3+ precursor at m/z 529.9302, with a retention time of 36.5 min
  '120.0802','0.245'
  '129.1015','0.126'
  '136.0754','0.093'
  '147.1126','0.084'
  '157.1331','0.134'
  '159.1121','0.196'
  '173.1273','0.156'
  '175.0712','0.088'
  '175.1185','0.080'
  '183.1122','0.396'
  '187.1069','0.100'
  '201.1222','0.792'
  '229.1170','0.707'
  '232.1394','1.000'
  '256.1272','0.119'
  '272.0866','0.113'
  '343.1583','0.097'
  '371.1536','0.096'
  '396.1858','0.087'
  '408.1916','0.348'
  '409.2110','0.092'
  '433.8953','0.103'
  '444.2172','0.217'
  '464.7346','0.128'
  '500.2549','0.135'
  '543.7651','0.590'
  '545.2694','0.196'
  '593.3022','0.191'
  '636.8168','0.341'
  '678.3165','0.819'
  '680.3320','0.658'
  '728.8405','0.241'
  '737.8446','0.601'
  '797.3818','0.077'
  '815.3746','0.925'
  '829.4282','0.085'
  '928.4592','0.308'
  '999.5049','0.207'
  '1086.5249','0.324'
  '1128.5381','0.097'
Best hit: LDSSVSALHFSPDGR
Est. probability: 99%
Not ruled out: none
Mods: none; Elemental formula: C68H106N20O24; Monoisotopic mass: 1586.7689 Da; Share of listed intensity explained: 81%; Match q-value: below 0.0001; Protein match: Abnormal embryogenesis protein 30 (emb-30, P34441); Measured neutral mass: 1586.769 Da
Ions assigned: 232.1394 [y2]; 815.3746 [y7]; 678.3165 [y6]; 201.1222 [a2]; 229.1170 [b2]; 680.3320 [y13 2+]; 737.8446 [y14 2+]; 543.7651 [y10 2+]; 408.1916 [y7 2+]; 636.8168 [y12 2+]; 1086.5249 [y10]; 928.4592 [y8]; 120.0802 [F immonium]; 728.8405 [y14-H2O 2+]; 444.2172 [y4]; 999.5049 [y9]; 159.1121 [internal SV-CO]; 593.3022 [y11 2+]; 500.2549 [y9 2+]; 464.7346 [y8 2+]; 187.1069 [internal SV]; 175.0712 [internal SS]; 175.1185 [y1]

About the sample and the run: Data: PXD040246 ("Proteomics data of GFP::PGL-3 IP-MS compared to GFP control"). The sample derives from Caenorhabditis elegans. Embryo extracts incubated with GFP-Trap beads, washed, boiled in SDS buffer, SDS-PAGE and in-gel digestion; nanoLC (C18, 73-min gradient) on Orbitrap Exploris 480 with FAIMS Pro (CV -45/-65), DDA, label-free quantification. Sample conditions: material: embryos; treatment: heat stress (26 °C); extract: GFP-Trap immunoprecipitation. The peptides come from proteins digested with trypsin. Spectra from Orbitrap Exploris 480, fragmentation method HCD.